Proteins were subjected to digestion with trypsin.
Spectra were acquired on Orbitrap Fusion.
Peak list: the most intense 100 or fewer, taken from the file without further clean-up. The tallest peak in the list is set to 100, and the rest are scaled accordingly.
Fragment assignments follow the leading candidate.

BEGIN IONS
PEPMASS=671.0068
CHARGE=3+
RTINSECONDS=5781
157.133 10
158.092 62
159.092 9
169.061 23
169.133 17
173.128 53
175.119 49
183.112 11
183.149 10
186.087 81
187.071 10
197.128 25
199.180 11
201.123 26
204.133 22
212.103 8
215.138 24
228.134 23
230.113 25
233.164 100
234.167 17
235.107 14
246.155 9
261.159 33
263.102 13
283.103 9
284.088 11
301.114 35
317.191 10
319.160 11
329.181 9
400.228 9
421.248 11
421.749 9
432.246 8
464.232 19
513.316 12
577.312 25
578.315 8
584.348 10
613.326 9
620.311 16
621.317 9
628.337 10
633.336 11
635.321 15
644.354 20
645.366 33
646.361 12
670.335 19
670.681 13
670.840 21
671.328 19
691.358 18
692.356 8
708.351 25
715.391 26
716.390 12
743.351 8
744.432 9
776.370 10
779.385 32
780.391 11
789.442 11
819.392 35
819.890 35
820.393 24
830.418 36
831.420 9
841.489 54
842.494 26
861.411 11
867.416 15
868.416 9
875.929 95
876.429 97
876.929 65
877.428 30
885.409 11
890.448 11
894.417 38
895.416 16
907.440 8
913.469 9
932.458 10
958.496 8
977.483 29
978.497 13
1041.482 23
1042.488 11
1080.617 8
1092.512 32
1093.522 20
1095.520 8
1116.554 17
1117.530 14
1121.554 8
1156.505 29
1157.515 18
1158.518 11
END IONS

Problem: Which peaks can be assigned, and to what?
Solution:
y1 175.119
y5 620.311
y6 691.358
y8 890.448
y10 1116.554
y14²⁺ 819.392
y15²⁺ 875.929
y16²⁺ 932.458
b2 261.159
b9 1121.554
y1-NH3 158.092
y15-NH3²⁺ 867.416
a2 233.164
a2 iso1 234.167
y5 iso1 621.317
y6 iso1 692.356
y14²⁺ iso1 819.890
y14²⁺ iso2 820.393
y15²⁺ iso1 876.429
y15²⁺ iso2 876.929
y15²⁺ iso3 877.428

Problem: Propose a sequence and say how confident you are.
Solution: FILSYRDPEAQANSMIR [firm, 99%]
Likely interfering peptide: NADFDAMLM(ox)AAR/2 at m/z 671.30, with b2 186.087, y2 246.155, b3 301.114, y3 317.191, y5 577.312, y6 708.351, y7 779.385, y8 894.417, y9 1041.482, y10 1156.505